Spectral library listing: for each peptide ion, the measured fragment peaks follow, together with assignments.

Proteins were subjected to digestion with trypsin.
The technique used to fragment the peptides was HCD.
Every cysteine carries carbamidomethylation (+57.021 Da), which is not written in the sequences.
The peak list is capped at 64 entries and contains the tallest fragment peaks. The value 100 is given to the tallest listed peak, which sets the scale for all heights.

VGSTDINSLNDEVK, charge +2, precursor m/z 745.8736
373.21 / 100.0
255.15 / 35.2
918.46 / 35.1 [y8]
727.44 / 32.5
701.43 / 20.1
728.43 / 16.5
486.30 / 15.8
157.10 / 14.9 [b2]
1031.54 / 14.6 [y9]
804.42 / 13.3 [y7]
1146.56 / 13.0 [y10]
272.17 / 12.7
227.10 / 11.8
705.36 / 11.0
175.12 / 10.6
438.26 / 9.3
604.29 / 8.9 [y5]
244.09 / 8.7
260.09 / 8.4
832.43 / 8.3
185.09 / 8.1
342.19 / 7.7
201.12 / 7.7
717.38 / 7.5 [y6]
345.18 / 7.4 [b4]
1392.67 / 7.3
736.86 / 7.3 [parent-H2O^2]
360.20 / 7.2
671.29 / 7.0
359.19 / 7.0
456.27 / 6.9
341.18 / 6.9
653.32 / 6.9
995.48 / 6.7
455.27 / 6.6
460.20 / 6.6 [b5]
437.26 / 6.4
171.08 / 6.2
355.20 / 6.0
361.14 / 6.0
170.09 / 5.9
737.34 / 5.9
704.37 / 5.9
167.08 / 5.8
248.16 / 5.7
901.44 / 5.6
1147.59 / 5.4
304.12 / 5.1 [STD internal]
1127.47 / 4.9
244.13 / 4.9 [b3]
216.10 / 4.8
255.11 / 4.8
286.10 / 4.8 [STD-H2O internal]
1247.62 / 4.7 [y11]
429.20 / 4.7
242.08 / 4.6
696.84 / 4.5
327.17 / 4.5 [b4-H2O]
490.25 / 4.5 [y4]
853.39 / 4.4
212.14 / 4.4
226.12 / 4.3 [b3-H2O]
260.20 / 4.2
289.16 / 4.1
Match probability: 99%

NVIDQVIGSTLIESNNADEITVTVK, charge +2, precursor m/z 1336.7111
669.36 / 100.0 [b6]
1890.95 / 73.4 [y18]
1891.99 / 64.9
1419.70 / 56.2 [y13]
214.12 / 47.6 [b2]
186.12 / 41.7 [a2]
347.23 / 39.4 [y3]
1532.79 / 37.6 [y14]
2004.04 / 37.5 [y19]
1290.66 / 35.8 [y12]
1456.74 / 34.8
1527.77 / 34.1
1156.62 / 30.4
570.29 / 29.6 [b5]
1834.95 / 29.5
547.35 / 28.9 [y5]
1645.86 / 28.0 [y15]
327.20 / 27.9 [b3]
1155.62 / 27.7
343.16 / 26.5 [DQV internal]
782.43 / 24.4 [b7]
357.18 / 23.9 [IDQ internal]
1746.89 / 23.9 [y16]
652.34 / 23.7 [b6-NH3]
1270.65 / 23.4 [y24-H2O^2]
504.25 / 22.7
1887.90 / 22.4
1800.86 / 21.6
789.48 / 19.4 [y7]
1291.65 / 19.1
442.23 / 18.9 [b4]
641.36 / 18.1 [a6]
1533.76 / 18.1
229.49 / 17.7
244.09 / 17.7 [DQ internal]
938.38 / 16.7
517.22 / 16.3
1160.65 / 14.9
359.97 / 14.4
603.32 / 14.0
Match probability: 99%